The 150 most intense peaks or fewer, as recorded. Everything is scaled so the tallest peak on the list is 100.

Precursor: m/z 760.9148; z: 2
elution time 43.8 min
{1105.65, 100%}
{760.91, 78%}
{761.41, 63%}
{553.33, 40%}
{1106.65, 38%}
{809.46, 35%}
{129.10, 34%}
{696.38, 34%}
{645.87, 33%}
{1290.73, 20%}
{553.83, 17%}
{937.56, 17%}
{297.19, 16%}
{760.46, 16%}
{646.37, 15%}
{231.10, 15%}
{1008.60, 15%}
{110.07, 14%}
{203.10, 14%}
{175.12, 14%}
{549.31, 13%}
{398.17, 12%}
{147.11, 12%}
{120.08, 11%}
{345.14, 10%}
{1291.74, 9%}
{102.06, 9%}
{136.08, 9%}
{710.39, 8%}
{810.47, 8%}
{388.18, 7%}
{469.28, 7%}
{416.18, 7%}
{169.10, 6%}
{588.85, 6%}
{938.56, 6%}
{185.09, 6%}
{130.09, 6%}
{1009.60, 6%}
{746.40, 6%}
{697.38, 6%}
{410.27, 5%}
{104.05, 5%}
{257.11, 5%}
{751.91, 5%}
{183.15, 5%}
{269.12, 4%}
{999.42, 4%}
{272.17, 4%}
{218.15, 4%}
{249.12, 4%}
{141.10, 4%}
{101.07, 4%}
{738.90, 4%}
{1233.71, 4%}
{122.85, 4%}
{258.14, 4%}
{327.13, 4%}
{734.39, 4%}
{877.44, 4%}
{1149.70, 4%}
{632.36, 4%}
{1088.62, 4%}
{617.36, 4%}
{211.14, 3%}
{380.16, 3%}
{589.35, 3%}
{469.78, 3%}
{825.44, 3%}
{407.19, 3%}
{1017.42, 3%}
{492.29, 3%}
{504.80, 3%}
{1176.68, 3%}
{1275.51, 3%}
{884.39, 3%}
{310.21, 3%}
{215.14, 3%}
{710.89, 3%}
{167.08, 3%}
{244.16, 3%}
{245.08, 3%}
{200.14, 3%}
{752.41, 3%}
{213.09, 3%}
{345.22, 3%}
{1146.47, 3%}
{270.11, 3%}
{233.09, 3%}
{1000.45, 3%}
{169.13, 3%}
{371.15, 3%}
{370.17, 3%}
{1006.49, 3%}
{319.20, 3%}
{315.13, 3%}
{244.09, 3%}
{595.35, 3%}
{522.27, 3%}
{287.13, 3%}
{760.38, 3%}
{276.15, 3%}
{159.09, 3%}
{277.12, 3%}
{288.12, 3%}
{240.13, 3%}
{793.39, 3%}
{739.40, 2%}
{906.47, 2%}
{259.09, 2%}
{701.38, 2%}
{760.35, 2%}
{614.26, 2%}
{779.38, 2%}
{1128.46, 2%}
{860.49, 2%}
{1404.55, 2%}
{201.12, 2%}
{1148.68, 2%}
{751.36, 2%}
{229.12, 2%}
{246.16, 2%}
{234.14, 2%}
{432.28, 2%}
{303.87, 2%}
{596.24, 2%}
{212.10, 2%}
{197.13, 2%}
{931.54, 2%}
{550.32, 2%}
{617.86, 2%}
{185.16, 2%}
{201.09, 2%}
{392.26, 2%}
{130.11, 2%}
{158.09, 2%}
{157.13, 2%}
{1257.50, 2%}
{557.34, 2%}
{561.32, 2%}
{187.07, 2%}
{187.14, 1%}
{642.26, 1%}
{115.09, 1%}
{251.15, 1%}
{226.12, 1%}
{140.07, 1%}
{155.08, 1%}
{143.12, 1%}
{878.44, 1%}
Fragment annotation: immonium E 102.06; immonium F 120.08; int. AP-CO 141.10; y1-NH3 158.09; int. AP 169.10; y1 175.12; int. EG 187.07; int. AK 200.14; a2 203.10; b2-H2O 213.09; int. GAP 226.12; b2 231.10; int. APA 240.13; int. EGG 244.09; y2 246.16; b3-H2O 270.11; b3 288.12; int. PAK 297.19; int. EGGA 315.13; b4-H2O 327.13; b4 345.14; y3 345.22; a5 388.18; b5-H2O 398.17; int. PAKL 410.27; b5 416.18; y8 2+ 469.28; y8 2+ 13C 469.78; y4 492.29; y9 2+ 504.80; y5 549.31; y5 13C 550.32; y10 2+ 553.33; y10 2+ 13C 553.83; int. PAKLF 557.34; y11 2+ 588.85; y11 2+ 13C 589.35; y12 2+ 617.36; y12 2+ 13C 617.86; y13 2+ 645.87; y13 2+ 13C 646.37; y6 696.38; y6 13C 697.38; y14-H2O 2+ 701.38; y14 2+ 710.39; y14 2+ 13C 710.89; precursor-H2O 2+ 751.91; precursor 2+ 760.91; precursor 2+ 13C 761.41; y7 809.46; y7 13C 810.47; b9 825.44; y8 937.56; y8 13C 938.56; y9 1008.60; y9 13C 1009.60; y10-NH3 1088.62; y10 1105.65; y10 13C 1106.65; y11 1176.68; y12 1233.71; y13 1290.73; y13 13C 1291.74
Interpretation: TEGGAPAKLFGFVAR (99%)
Monoisotopic mass: 1519.8147 Da | Intensity explained: 71% | Bond coverage: 14 of 14 | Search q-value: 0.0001 | Taxon: Homo sapiens | Precursor neutral mass: 1519.815 Da | Residues the ladder does not order: none

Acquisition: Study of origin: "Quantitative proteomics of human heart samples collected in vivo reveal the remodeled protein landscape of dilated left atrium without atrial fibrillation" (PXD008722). The biological source of the sample is Homo sapiens. Sample details: material: right atrium biopsy; clinical group: mitral valve regurgitation; fraction: 5. Proteins were proteolysed with trypsin. MS/MS on Q Exactive, fragmentation by HCD.